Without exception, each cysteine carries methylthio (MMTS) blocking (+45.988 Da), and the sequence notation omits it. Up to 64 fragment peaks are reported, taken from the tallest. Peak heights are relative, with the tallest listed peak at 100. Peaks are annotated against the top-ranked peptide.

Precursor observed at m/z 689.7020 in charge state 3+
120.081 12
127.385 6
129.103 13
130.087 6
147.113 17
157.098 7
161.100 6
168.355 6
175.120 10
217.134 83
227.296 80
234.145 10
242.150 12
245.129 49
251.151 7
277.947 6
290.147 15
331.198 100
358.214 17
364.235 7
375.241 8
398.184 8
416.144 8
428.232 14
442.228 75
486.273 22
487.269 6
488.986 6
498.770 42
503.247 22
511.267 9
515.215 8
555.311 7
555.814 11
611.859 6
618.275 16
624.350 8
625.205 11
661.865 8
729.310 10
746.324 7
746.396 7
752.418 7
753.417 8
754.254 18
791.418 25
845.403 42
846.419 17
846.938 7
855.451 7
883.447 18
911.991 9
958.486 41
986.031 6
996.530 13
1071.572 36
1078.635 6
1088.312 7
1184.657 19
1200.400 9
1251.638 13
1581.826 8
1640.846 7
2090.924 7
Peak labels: immonium F at 120.081 | y1-18 at 129.103 | y1-17 at 130.087 | y1 at 147.113 | y3-18^2 at 157.098 | a2 at 217.134 | y2 at 234.145 | int LQ at 242.150 | b2 at 245.129 | int HL at 251.151 | y3 at 331.198 | b3 at 358.214 | int HLI at 364.235 | int PYH at 398.184 | int QDGD at 416.144 | b7^2 at 442.228 | b4 at 486.273 | b8^2 at 498.770 | y5 at 503.247 | int PYHL at 511.267 | b9^2 at 555.311 | b10^2 at 611.859 | y6 at 618.275 | int PYHLI at 624.350 | y7-17 at 729.310 | b6 at 746.396 | y14^2 at 791.418 | y8 at 845.403 | y15-17^2 at 846.938 | y15^2 at 855.451 | b7 at 883.447 | y16^2 at 911.991 | y9 at 958.486 | b8 at 996.530 | y10 at 1071.572 | y11 at 1184.657 | y14 at 1581.826
Candidates:
- PFLQPYHLIIVQDGDPSK - very high
Modified residues: none
Calculated mass: 2066.0837 Da
Backbone bonds with an ion: 13 of 17

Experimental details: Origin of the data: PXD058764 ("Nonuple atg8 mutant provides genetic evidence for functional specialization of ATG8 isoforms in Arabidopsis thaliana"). The sample originates from Arabidopsis thaliana. The sample: strain: Col-0; material: seedlings, 7-day-old; extract: streptavidin pull-down of biotinylated proteins, on-bead trypsin digest. The protease here was trypsin. Fragment spectra were generated by HCD and measured on Orbitrap Exploris 480.